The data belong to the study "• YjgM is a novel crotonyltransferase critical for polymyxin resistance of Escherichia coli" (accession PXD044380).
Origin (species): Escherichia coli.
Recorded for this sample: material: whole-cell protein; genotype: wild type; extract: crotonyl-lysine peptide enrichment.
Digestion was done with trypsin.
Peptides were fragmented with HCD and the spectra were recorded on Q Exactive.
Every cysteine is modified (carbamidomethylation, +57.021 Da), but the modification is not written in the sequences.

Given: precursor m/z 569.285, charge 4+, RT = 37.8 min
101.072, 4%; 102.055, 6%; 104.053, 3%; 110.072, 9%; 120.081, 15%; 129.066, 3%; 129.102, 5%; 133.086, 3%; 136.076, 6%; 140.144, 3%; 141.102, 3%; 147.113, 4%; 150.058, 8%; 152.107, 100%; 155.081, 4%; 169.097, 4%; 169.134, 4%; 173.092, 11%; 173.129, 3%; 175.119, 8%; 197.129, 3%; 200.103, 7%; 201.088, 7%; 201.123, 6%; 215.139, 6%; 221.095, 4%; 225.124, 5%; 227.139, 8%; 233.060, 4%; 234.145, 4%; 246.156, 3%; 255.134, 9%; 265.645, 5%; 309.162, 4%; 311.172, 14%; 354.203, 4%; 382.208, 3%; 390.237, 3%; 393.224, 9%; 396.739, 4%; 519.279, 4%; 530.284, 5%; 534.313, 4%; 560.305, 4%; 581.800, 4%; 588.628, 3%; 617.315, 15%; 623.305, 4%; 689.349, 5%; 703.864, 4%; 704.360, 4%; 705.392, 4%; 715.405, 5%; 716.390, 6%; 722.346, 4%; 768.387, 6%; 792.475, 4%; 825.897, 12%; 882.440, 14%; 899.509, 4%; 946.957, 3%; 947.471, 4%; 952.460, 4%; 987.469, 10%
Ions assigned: 175.12 (y_1+), 246.16 (y_2+), 393.22 (y_3+), 530.28 (y_4+), 265.65 (y_4++), 617.32 (y_5+), 309.16 (y_5++), 716.39 (y_6+), 703.86 (y_11++), 768.39 (y_12++), 825.90 (y_13++), 882.44 (y_14++), 588.63 (y_14+++), 946.96 (y_15++), 311.17 (b_2+), 382.21 (b_3+), 102.06 (imm E), 110.07 (imm H), 120.08 (imm F), 136.08 (imm Y), 704.36 (y_11++ 13C)
Plausible peptides:
* NK(cr)AELDEYREELVSHFAR, probability 99%
Modified residues: crotonylation on K2
Molecular formula: C100H152N28O33
Observed mass: 2273.111 Da